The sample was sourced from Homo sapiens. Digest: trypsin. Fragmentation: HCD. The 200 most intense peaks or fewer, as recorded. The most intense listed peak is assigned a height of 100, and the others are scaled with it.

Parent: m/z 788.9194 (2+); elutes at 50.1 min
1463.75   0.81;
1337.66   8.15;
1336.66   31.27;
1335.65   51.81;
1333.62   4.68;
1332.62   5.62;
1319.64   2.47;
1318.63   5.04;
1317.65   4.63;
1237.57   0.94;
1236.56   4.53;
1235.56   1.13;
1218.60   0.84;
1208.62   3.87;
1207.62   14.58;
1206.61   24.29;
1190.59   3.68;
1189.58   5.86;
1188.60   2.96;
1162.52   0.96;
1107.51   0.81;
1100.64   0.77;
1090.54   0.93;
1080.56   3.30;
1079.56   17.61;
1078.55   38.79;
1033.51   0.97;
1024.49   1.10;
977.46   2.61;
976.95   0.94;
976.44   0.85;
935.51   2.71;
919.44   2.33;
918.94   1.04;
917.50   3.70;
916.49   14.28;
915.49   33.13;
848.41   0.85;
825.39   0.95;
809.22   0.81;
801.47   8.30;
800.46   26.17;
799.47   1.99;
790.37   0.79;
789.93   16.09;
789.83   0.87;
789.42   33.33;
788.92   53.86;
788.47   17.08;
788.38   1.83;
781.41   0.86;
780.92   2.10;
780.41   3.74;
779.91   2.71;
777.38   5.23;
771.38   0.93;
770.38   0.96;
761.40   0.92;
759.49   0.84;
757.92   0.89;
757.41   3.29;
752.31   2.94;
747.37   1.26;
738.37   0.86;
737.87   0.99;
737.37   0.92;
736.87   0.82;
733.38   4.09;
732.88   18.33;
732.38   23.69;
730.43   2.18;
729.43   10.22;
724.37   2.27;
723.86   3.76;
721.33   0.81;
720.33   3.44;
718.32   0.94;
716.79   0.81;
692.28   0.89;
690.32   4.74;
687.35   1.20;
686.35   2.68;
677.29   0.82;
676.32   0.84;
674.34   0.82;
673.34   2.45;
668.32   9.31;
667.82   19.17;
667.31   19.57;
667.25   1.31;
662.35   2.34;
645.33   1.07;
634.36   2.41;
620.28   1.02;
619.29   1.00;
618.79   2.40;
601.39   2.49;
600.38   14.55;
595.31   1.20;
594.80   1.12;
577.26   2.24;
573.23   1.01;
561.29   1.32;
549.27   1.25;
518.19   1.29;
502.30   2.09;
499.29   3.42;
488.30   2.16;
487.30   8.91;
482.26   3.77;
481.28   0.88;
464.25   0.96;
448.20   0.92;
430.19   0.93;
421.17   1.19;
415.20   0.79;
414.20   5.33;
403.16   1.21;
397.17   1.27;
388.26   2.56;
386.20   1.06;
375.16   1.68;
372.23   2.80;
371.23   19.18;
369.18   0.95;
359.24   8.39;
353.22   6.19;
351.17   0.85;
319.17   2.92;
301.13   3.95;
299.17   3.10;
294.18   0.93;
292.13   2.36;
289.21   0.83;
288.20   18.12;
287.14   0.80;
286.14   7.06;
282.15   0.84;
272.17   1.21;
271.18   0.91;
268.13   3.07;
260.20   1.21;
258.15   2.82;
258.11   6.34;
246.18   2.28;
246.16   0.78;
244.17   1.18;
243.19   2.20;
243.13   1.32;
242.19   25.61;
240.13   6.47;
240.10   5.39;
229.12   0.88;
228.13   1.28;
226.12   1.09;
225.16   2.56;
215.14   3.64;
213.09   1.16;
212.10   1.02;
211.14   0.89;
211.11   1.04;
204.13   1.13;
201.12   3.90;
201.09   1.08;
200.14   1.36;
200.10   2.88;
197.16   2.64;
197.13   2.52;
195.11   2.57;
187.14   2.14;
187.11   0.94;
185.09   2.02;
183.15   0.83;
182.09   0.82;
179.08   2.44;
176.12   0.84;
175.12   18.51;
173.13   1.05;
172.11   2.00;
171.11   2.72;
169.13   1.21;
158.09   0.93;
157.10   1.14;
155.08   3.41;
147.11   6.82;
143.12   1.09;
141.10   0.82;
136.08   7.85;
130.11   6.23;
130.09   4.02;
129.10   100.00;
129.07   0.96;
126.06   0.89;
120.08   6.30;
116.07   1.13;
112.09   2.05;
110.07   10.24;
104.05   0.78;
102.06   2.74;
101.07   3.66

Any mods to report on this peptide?
No.

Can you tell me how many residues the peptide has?
The peptide is 13 residues long.

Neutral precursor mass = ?
In daltons, 1575.824, from (m/z − 1.00728) × 2.

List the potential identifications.
LKEQYDAELQALR
ID confidence: 99%

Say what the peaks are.
101.07 is immonium Q | 102.06 is immonium E | 112.09 is immonium R-NH3 | 136.08 is immonium Y | 158.09 is y1-NH3+ | 172.11 is internal QA-CO | 175.12 is y1+ | 176.12 is y1+ iso1 | 200.10 is internal QA | 201.09 is internal AE | 215.14 is internal EL-CO | 225.16 is b2-NH3+ | 240.10 is internal EQ-H2O | 240.13 is internal KE-H2O | 242.19 is b2+ | 243.13 is internal EL | 243.19 is b2+ iso1 | 258.11 is internal EQ | 258.15 is internal KE | 271.18 is y2-NH3+ | 288.20 is y2+ | 289.21 is y2+ iso1 | 292.13 is internal QY | 353.22 is b3-H2O+ | 359.24 is y3+ | 371.23 is b3+ | 372.23 is b3+ iso1 | 386.20 is internal KEQ | 403.16 is internal EQY-H2O | 421.17 is internal EQY | 481.28 is b4-H2O+ | 482.26 is b4-NH3+ | 487.30 is y4+ | 488.30 is y4+ iso1 | 499.29 is b4+ | 549.27 is internal KEQY | 594.80 is y10-H2O++ | 595.31 is y10-H2O++ iso1 | 600.38 is y5+ | 601.39 is y5+ iso1 | 634.36 is a5+ | 645.33 is b11++ | 662.35 is b5+ | 723.86 is y12-NH3++ | 724.37 is y12-NH3++ iso1 | 729.43 is y6+ | 730.43 is y6+ iso1 | 732.38 is y12++ | 732.88 is y12++ iso1 | 733.38 is y12++ iso2 | 777.38 is b6+ | 779.91 is precursor-H2O++ | 780.41 is precursor-NH3++ | 780.92 is precursor-NH3++ iso1 | 781.41 is precursor-NH3++ iso2 | 788.92 is precursor++ | 789.42 is precursor++ iso1 | 789.93 is precursor++ iso2 | 800.46 is y7+ | 801.47 is y7+ iso1 | 848.41 is b7+ | 915.49 is y8+ | 916.49 is y8+ iso1 | 917.50 is y8+ iso2 | 977.46 is b8+ | 1078.55 is y9+ | 1079.56 is y9+ iso1 | 1080.56 is y9+ iso2 | 1090.54 is b9+ | 1188.60 is y10-H2O+ | 1189.58 is y10-NH3+ | 1190.59 is y10-NH3+ iso1 | 1206.61 is y10+ | 1207.62 is y10+ iso1 | 1208.62 is y10+ iso2 | 1218.60 is b10+ | 1317.65 is y11-H2O+ | 1318.63 is y11-NH3+ | 1319.64 is y11-NH3+ iso1 | 1335.65 is y11+ | 1336.66 is y11+ iso1 | 1337.66 is y11+ iso2 | 1463.75 is y12+